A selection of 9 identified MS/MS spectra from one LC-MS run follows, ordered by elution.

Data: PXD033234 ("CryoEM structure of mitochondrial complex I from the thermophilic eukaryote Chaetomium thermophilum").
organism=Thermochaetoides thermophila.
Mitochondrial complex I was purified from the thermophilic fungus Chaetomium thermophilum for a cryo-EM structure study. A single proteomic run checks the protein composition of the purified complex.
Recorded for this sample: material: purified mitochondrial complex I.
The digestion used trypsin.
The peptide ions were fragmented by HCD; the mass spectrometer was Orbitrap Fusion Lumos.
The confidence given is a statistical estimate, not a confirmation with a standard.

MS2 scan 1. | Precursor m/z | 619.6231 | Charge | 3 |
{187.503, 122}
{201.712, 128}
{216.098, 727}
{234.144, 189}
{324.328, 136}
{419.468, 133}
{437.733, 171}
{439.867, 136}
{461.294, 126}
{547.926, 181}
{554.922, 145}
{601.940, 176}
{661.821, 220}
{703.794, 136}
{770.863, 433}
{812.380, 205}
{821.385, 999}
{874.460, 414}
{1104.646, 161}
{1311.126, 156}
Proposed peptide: SQTSMSHSHPQSQVTSK (confidence 0.90)
Modified residues: none; Theoretical neutral mass: 1855.8483 Da; Taxon: Chaetomium thermophilum
Interpreted peaks:
821.385: y15++
216.098: b2
770.863: y14++
874.460: y8
661.821: y12++
812.380: y15-H2O++
234.144: y2
547.926: y15+++
437.733: y8++
703.794: b13-NH3++

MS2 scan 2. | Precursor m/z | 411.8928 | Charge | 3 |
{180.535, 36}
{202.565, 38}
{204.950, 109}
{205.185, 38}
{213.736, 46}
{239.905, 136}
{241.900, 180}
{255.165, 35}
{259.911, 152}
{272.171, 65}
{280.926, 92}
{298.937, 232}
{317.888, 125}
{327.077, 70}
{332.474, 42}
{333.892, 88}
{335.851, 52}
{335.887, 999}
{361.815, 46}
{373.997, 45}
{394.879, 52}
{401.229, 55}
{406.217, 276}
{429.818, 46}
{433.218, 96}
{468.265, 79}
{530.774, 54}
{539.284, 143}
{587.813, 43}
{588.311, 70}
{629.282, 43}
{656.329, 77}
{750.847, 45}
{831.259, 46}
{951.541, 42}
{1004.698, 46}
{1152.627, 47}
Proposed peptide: RFEKGMGRPR (confidence 0.90)
Modified residues: none; Theoretical neutral mass: 1232.6560 Da; Taxon: Chaetomium thermophilum
Interpreted peaks:
406.217: prec-NH3+++
539.284: y9++
433.218: b3
468.265: y4-NH3
656.329: y6-NH3
272.171: y2
401.229: y7++
530.774: y9-NH3++

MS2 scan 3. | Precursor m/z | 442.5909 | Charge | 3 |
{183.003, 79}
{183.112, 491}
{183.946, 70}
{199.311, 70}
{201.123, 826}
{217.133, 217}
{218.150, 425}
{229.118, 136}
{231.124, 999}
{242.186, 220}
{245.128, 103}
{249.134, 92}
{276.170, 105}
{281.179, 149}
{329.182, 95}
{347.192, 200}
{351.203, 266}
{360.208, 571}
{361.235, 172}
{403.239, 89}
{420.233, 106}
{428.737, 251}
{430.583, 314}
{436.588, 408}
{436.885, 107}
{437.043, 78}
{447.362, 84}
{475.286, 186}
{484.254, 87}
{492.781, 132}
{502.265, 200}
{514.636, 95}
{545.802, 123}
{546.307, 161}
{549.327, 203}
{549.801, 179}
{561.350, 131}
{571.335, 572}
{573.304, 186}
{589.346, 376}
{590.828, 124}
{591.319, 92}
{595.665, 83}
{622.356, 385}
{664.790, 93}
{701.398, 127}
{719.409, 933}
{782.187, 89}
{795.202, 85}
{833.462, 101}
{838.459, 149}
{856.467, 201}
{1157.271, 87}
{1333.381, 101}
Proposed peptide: EVIKHPFKEAK (confidence 0.99)
Modified residues: none; Theoretical neutral mass: 1324.7503 Da; Taxon: Chaetomium thermophilum
Interpreted peaks:
719.409: y6
201.123: a2
360.208: y6++
218.150: y2
436.588: prec-H2O+++
622.356: y5
589.346: b5-H2O
351.203: y6-H2O++
428.737: y7++
242.186: IK internal
217.133: PF-CO internal
549.327: y9++
856.467: y7
347.192: y3
502.265: PFKE internal
573.304: PFKEA internal
475.286: y4
546.307: b9-H2O++ isotope
838.459: y7-H2O
229.118: b2
492.781: y8++
701.398: y6-H2O
545.802: b9-H2O++
276.170: FK internal
245.128: PF internal
833.462: b7-H2O
329.182: y3-H2O

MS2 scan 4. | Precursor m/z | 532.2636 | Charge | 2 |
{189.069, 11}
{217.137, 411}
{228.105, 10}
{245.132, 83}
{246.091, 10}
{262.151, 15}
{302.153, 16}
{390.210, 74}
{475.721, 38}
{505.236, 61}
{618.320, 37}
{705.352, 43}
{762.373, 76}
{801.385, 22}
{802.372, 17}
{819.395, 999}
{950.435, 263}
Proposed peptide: IMGGSLDQSR (confidence 0.99)
Modified residues: none; Theoretical neutral mass: 1062.5128 Da; Taxon: Chaetomium thermophilum
Interpreted peaks:
819.395: y8
217.137: a2
950.435: y9
245.132: b2
762.373: y7
390.210: y3
505.236: y4
705.352: y6
475.721: y9++
618.320: y5
801.385: y8-H2O
802.372: b8
302.153: b3
262.151: y2
189.069: MG internal
246.091: MGG internal

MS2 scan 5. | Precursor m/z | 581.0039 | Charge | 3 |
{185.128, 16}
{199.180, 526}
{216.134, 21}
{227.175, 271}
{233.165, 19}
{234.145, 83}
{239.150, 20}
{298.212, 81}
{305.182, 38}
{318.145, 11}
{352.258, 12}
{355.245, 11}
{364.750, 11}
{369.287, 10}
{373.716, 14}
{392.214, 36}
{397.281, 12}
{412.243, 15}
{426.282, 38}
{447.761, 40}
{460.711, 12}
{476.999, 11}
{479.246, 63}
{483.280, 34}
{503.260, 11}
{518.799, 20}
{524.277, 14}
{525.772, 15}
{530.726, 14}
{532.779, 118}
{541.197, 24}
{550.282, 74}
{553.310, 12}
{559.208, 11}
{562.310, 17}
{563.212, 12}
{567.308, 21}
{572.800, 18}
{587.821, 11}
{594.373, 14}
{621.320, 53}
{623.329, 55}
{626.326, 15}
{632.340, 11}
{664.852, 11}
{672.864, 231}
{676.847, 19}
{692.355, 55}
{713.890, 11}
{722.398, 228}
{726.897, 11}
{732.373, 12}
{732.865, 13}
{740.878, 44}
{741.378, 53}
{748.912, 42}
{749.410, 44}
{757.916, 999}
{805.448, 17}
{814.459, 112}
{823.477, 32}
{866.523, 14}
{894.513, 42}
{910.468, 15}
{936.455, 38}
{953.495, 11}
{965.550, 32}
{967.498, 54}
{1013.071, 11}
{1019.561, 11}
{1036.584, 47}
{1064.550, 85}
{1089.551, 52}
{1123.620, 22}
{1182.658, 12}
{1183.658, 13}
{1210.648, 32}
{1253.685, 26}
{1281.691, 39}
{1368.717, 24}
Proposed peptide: LLAVVRPATQAAASSASK (confidence 0.99)
Modified residues: none; Theoretical neutral mass: 1739.9894 Da; Taxon: Chaetomium thermophilum
Interpreted peaks:
757.916: y16++
199.180: a2
227.175: b2
672.864: y14++
722.398: y15++
814.459: y17++
234.145: y2
298.212: b3
550.282: y6
479.246: y5
623.329: y13++
692.355: y8
621.320: y7
1089.551: y12
749.410: y16-NH3++
748.912: y16-H2O++
426.282: AVVR internal
305.182: y3
392.214: y4
216.134: y2-H2O
805.448: y17-H2O++
185.128: LA internal
397.281: b4
713.890: y15-NH3++
355.245: VVR internal
369.287: a4

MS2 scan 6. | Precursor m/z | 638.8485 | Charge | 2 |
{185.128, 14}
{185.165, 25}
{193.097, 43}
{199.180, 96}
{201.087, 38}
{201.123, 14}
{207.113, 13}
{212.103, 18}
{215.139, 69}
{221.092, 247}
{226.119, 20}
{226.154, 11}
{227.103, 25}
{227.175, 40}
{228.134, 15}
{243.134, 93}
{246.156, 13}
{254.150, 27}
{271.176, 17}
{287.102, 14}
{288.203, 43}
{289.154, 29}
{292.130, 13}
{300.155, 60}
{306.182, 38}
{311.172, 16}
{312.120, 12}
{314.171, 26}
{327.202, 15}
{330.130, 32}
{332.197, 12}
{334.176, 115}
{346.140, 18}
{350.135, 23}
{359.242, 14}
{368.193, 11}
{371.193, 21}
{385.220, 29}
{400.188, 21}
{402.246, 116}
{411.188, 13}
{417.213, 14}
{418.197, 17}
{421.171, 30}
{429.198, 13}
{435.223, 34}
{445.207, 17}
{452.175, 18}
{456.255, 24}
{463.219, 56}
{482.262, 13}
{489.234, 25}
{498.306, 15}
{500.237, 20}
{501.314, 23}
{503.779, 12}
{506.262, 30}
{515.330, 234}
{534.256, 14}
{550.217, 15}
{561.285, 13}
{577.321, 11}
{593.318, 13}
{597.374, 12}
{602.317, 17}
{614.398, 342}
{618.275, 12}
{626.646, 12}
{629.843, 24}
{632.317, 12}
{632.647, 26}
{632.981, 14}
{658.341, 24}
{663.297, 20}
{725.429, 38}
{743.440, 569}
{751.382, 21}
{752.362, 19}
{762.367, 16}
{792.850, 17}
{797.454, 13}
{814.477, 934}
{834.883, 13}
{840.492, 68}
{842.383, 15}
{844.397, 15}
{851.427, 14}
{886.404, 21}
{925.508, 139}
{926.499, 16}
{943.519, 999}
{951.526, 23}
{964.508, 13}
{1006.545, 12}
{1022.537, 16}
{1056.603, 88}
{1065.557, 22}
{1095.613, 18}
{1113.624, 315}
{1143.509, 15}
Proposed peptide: YGIEAEVINLR (confidence 0.99)
Modified residues: none; Theoretical neutral mass: 1275.6823 Da; Taxon: Chaetomium thermophilum
Interpreted peaks:
943.519: y8
814.477: y7
743.440: y6
614.398: y5
1113.624: y10
221.092: b2
515.330: y4
925.508: y8-H2O
402.246: y3
334.176: b3
243.134: IE internal
1056.603: y9
215.139: IE-CO internal
300.155: GIE internal
463.219: b4
288.203: y2
193.097: a2
306.182: a3
201.087: EA internal
725.429: y6-H2O
435.223: a4
330.130: EAE internal
506.262: a5
385.220: y3-NH3
314.171: IEA internal
629.843: prec-H2O++
371.193: GIEA internal
663.297: b6
1095.613: y10-H2O
445.207: b4-H2O
271.176: y2-NH3
926.499: y8-NH3
762.367: b7
498.306: y4-NH3
228.134: IN internal
327.202: VIN internal
534.256: b5
797.454: y7-NH3
429.198: EAEV internal
597.374: y5-NH3
312.120: EAE-H2O internal

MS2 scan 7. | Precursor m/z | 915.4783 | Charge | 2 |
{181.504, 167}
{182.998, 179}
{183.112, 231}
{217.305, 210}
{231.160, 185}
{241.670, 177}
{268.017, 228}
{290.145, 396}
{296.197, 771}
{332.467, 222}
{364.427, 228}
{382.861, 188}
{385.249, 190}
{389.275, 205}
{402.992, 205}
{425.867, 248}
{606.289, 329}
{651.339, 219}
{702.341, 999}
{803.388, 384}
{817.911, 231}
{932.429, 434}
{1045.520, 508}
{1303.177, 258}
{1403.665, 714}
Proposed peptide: VTLITEQLETPSLDDR (confidence 0.90)
Modified residues: none; Theoretical neutral mass: 1828.9418 Da; Taxon: Chaetomium thermophilum
Interpreted peaks:
702.341: y6
296.197: b3-H2O
1403.665: y12
1045.520: y9
932.429: y8
290.145: y2
803.388: y7
183.112: b2-H2O

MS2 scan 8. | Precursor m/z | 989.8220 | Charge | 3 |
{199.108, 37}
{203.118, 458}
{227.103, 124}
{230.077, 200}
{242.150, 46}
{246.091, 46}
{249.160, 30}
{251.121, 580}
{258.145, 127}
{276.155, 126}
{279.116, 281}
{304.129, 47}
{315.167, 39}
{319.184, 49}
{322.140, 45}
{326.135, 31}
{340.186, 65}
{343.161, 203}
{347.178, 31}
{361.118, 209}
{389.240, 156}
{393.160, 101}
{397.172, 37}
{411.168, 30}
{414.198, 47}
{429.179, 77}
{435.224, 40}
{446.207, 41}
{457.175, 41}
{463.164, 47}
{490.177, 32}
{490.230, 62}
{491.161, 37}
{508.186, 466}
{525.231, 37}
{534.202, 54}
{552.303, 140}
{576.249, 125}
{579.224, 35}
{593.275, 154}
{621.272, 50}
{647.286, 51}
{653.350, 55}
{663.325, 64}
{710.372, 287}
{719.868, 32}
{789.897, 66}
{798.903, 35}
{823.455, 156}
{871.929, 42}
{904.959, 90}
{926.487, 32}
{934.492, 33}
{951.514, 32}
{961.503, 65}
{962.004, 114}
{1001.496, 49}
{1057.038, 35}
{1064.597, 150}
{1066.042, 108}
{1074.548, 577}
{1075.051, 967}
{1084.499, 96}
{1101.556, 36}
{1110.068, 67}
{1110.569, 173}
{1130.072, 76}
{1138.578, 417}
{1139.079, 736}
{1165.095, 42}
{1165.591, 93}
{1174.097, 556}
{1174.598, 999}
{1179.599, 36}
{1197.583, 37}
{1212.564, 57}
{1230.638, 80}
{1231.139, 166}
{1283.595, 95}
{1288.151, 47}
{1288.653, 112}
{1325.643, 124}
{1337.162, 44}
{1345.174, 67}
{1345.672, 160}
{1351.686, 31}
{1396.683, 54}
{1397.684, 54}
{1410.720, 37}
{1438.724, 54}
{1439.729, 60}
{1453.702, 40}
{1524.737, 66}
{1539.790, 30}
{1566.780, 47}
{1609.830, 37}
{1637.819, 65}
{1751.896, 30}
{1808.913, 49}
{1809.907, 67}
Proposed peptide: FMNDIAGAPELGSTGRGNDLQIGTYLEK (confidence 0.99)
Modified residues: none; Theoretical neutral mass: 2966.4444 Da; Taxon: Chaetomium thermophilum
Interpreted peaks:
1174.598: y23++ isotope
1075.051: y20++ isotope
1139.079: y22++ isotope
251.121: a2
1074.548: y20++
1174.097: y23++
508.186: b4
1138.578: y22++
710.372: y6
279.116: b2
361.118: MND internal
343.161: NDI internal
230.077: ND internal
1110.569: y21++ isotope
1231.139: y24++ isotope
1345.672: y26++ isotope
389.240: y3
823.455: y7
593.275: a5
1064.597: y9
552.303: y4
258.145: y2-H2O
276.155: y2
227.103: PE internal
962.004: y18++ isotope
1288.653: y25++ isotope
1066.042: y20-NH3++
393.160: b3
1165.591: y23-NH3++
904.959: y17++
1230.638: y24++
1130.072: y22-NH3++
1809.907: y17 isotope
1345.174: y26++
1110.068: y21++
961.503: y18++
340.186: PEL internal
653.350: y5
621.272: b5
1808.913: y17
304.129: GTY-H2O internal
414.198: NDIA internal
1288.151: y25++
242.150: LQ internal
246.091: MN internal
322.140: GTY internal
1165.095: y23-H2O++
435.224: IGTY internal
491.161: b4-NH3
199.108: PE-CO internal
1101.556: y21-NH3++
934.492: y8-NH3
490.177: b4-H2O
951.514: y8
347.178: y6-NH3++
1751.896: y16

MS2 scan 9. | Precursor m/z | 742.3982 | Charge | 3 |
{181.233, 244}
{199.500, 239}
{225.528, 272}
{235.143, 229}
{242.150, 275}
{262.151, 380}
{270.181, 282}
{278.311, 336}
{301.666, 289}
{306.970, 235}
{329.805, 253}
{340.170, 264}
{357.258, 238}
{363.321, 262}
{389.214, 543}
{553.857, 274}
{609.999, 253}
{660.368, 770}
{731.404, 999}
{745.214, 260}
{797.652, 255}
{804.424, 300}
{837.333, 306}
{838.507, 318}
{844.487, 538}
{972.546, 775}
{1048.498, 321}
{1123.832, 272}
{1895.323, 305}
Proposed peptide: GIVYATGTFTEIGAIASALNQK (confidence 0.90)
Modified residues: none; Theoretical neutral mass: 2224.1739 Da; Taxon: Chaetomium thermophilum
Interpreted peaks:
731.404: y7
972.546: y10
660.368: y6
389.214: y3
844.487: y8
270.181: b3
242.150: IGA internal